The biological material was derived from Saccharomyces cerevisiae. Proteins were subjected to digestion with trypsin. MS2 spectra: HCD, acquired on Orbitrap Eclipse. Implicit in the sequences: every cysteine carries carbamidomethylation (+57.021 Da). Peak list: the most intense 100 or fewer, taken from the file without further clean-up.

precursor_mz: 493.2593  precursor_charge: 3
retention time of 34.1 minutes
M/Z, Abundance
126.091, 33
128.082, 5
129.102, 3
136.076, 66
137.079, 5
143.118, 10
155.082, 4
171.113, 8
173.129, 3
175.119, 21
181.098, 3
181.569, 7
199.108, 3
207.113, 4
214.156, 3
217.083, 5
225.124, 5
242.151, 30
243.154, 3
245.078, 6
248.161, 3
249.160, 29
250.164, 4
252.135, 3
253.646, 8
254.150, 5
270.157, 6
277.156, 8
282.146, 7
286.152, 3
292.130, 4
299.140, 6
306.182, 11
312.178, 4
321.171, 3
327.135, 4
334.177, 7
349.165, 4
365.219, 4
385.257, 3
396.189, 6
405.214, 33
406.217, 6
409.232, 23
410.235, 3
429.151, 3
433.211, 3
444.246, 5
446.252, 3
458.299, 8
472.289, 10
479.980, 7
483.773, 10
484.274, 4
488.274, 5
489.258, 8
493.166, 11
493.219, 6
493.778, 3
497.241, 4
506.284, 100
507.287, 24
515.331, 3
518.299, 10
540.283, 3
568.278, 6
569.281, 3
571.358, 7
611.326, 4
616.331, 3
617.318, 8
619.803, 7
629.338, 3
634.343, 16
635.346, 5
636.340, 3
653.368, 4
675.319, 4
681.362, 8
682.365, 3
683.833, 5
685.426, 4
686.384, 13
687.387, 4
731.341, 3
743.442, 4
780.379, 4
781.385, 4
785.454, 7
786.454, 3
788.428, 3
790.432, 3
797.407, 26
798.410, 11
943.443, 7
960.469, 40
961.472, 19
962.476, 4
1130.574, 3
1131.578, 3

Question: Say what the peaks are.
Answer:
126.091: Imm-K(ac)-NH3
136.076: Imm-Y
137.079: Imm-Y 13C
143.118: Imm-K(ac)
175.119: y1
214.156: internal AK[Acetyl]-CO
242.151: internal AK[Acetyl]
243.154: internal AK[Acetyl] 13C
249.160: a2
250.164: a2 13C
253.646: y4(2+)
254.150: y4(2+) 13C
277.156: b2
292.130: internal YQ
299.140: internal YY-CO
306.182: internal K[Acetyl]Y-CO
312.178: y2
327.135: internal YY
334.177: internal K[Acetyl]Y
405.214: internal YAK[Acetyl]
406.217: internal YAK[Acetyl] 13C
409.232: y3
410.235: y3 13C
488.274: y4-H2O
489.258: y4-NH3
497.241: internal K[Acetyl]YY
506.284: y4
507.287: y4 13C
518.299: b4
568.278: internal YAK[Acetyl]Y
569.281: internal YAK[Acetyl]Y 13C
617.318: y5-NH3
634.343: y5
635.346: y5 13C
653.368: a5
681.362: b5
682.365: b5 13C
780.379: y6-NH3
781.385: y6-NH3 13C
797.407: y6
798.410: y6 13C
943.443: y7-NH3
960.469: y7
961.472: y7 13C
962.476: y7 13C2
1130.574: y8
1131.578: y8 13C

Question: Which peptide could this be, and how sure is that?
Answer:
1) IYAK[Acetyl]YYQPPHR	98%

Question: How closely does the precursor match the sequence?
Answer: Taking 493.2577 as the calculated m/z, the error equals +3.2 ppm.

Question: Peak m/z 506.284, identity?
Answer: m/z 506.284 is labelled y4, which refers to the last 4 residues (PPHR), charge 1+.

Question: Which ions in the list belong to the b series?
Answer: b2, b4 and b5.